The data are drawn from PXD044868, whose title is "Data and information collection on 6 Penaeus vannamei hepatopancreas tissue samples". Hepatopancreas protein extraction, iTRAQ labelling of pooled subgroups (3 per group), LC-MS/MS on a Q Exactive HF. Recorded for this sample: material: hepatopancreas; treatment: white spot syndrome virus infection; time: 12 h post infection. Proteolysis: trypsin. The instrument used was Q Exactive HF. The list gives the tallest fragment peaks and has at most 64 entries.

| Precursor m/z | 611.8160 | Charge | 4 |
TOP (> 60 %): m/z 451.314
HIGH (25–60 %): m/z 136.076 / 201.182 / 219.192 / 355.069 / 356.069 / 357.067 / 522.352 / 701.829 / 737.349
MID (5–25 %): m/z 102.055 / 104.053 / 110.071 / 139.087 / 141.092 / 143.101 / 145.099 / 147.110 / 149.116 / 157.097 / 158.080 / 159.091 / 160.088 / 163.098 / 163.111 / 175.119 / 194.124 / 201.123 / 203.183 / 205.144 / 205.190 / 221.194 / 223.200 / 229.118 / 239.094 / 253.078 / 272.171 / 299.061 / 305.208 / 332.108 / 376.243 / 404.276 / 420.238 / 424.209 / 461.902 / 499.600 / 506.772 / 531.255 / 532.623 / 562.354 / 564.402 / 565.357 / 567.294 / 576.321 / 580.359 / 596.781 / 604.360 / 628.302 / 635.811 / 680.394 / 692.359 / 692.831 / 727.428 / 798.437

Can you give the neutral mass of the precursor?
The neutral mass is 2443.235 Da, from (m/z − 1.00728) × 4.

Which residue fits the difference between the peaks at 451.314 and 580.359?
Gap 129.045: glutamate (E), residue mass 129.043.

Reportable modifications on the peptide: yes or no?
Yes. Modification list: an iTRAQ 8-plex tag on the N-terminus, carbamidomethylation on C8 and an iTRAQ 8-plex tag on K16.

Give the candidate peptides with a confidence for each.
(itraq8)-VGDLHADC(cam)TEAMLFEK(itraq8), very strong, 99%

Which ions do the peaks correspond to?
451.314: y(1) | 737.349: b(11)++ | 701.829: b(10)++ | 580.359: y(2) | 110.071: imm. H | 104.053: imm. M | 102.055: imm. E | 727.428: y(3) | 692.831: b(10)-H2O++ | 576.321: b(3) | 506.772: b(7)++ | 628.302: b(9)-H2O++ | 562.354: y(2)-H2O | 404.276: b(1)

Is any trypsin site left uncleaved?
No, none.

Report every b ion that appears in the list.
b1, b3, b7, b10 and b11.